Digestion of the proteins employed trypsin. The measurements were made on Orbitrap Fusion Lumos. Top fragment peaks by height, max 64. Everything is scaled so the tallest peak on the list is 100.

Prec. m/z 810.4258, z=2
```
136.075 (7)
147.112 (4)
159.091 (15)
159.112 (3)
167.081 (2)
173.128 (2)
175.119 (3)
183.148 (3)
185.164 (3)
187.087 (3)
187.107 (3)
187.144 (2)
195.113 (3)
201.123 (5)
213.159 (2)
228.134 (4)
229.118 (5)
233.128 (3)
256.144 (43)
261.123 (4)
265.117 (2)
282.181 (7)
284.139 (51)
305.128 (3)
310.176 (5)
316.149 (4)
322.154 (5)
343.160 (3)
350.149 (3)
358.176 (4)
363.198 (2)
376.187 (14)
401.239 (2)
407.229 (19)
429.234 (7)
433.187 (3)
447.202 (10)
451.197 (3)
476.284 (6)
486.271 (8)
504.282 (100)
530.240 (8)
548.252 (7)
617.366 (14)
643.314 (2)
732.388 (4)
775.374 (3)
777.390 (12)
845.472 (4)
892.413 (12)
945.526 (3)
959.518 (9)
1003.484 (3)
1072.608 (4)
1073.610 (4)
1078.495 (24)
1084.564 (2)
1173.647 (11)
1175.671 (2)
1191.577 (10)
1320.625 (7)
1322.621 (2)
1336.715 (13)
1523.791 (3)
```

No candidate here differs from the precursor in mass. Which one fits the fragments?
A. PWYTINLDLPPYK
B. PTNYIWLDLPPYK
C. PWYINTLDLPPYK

PWYTINLDLPPYK, option A. Matched b and y ions: 16 for A, 9 for B and 13 for C.

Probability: 0.99
Annotated peaks: 504.282 (y4) | 284.139 (b2) | 256.144 (a2) | 407.229 (y3) | 159.091 (imm(W)) | 617.366 (y5) | 1336.715 (y11) | 1173.647 (y10) | 447.202 (b3) | 959.518 (y8) | 486.271 (y4-H2O) | 530.240 (b4-H2O) | 136.075 (imm(Y)) | 548.252 (b4) | 201.123 (int LD-CO) | 229.118 (int LD) | 310.176 (y2) | 322.154 (int WY-CO) | 732.388 (y6) | 228.134 (int IN) | 358.176 (int PPY) | 845.472 (y7) | 1073.610 (y9 M+1) | 1072.608 (y9) | 261.123 (int PY) | 147.112 (y1) | 1003.484 (b8) | 775.374 (b6) | 343.160 (int NLD) | 350.149 (int WY) | 195.113 (int PP) | 233.128 (int PY-CO) | 433.187 (int WYT-H2O) | 451.197 (int WYT) | 265.117 (int YT) | 643.314 (b5-H2O)